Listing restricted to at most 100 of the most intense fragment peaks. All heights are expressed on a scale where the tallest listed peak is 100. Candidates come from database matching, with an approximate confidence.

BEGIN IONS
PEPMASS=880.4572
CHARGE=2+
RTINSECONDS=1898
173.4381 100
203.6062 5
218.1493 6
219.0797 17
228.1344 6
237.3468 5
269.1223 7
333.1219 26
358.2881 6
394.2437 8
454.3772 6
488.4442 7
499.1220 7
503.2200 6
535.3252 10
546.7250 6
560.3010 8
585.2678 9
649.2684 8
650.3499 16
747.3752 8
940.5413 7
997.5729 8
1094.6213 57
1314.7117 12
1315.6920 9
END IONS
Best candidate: AM[Oxidation]NLGYPGGPIIDNLAK
Estimated probability: 99%
Molecular formula: C78H126N20O24S
Cleavages seen: 9 of 16
Taxon: Clostridioides difficile
Neutral mass: 1758.900 Da
Ion assignments:
ion	m/z
y2	218.1493
b2	219.0797
int(NL)	228.1344
b3-64	269.1223
b3	333.1219
b5	503.2200
int(PGGPII)	535.3252
y5	560.3010
b6-17	649.2684
y9	940.5413
y10	997.5729
y11	1094.6213
y13	1314.7117

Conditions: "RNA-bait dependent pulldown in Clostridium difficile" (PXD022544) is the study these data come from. This one is from Clostridioides difficile 630. The sample: strain: 630; material: cell lysate; extract: RNA-bait pull-down eluate (streptavidin beads). Cleaved with trypsin. The peptide ions were fragmented by HCD; the mass spectrometer was Orbitrap Fusion.